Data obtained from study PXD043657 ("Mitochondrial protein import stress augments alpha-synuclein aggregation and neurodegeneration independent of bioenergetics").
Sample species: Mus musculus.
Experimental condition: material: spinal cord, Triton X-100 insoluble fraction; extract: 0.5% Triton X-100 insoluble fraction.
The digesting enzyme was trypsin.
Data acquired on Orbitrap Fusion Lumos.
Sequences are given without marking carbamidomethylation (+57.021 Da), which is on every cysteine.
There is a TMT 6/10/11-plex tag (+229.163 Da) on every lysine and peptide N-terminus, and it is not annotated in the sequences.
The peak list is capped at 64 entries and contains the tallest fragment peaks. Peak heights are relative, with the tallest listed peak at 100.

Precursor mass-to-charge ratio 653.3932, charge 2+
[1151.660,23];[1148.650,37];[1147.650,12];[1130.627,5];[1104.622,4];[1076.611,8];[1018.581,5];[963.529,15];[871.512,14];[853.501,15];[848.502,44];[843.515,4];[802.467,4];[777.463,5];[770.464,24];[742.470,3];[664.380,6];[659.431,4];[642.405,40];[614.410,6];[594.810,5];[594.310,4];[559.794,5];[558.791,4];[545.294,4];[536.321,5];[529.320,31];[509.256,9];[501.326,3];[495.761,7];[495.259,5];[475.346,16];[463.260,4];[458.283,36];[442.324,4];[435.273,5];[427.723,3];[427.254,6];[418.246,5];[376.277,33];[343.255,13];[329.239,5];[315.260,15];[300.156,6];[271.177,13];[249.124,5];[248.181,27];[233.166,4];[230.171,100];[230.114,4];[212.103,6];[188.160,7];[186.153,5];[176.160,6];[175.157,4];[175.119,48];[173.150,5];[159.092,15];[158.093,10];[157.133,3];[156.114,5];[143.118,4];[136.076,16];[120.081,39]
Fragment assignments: 120.081 = imm(F); 158.093 = y1-NH3; 175.119 = y1; 212.103 = internal QT-H2O; 230.114 = internal QT; 230.171 = cleaved tag; 249.124 = internal TF; 271.177 = y2-NH3; 300.156 = internal DAL; 315.260 = a1; 343.255 = b1; 418.246 = y3-NH3; 435.273 = y3; 458.283 = b2; 501.326 = a3; 529.320 = b3; 536.321 = y4; 614.410 = a4; 642.405 = b4; 664.380 = y5; 742.470 = a5; 770.464 = b5; 777.463 = y6; 843.515 = a6; 848.502 = y7; 853.501 = b6-H2O; 871.512 = b6; 963.529 = y8; 1018.581 = b7
Ranking:
#1 LDALQTFIR, confident
Modifications: only the fixed ones
Molecular formula: C57[13C]4H101N14[15N]O16
Calculated monoisotopic mass: 1304.7655 Da
Error: +4.8 ppm
Share of listed intensity explained: 63%
Bonds covered: 8 of 8
Protein match: Calcium-dependent secretion activator 1 (Cadps, Q80TJ1)
Protein positions: 1073-1081
Observed mass: 1304.772 Da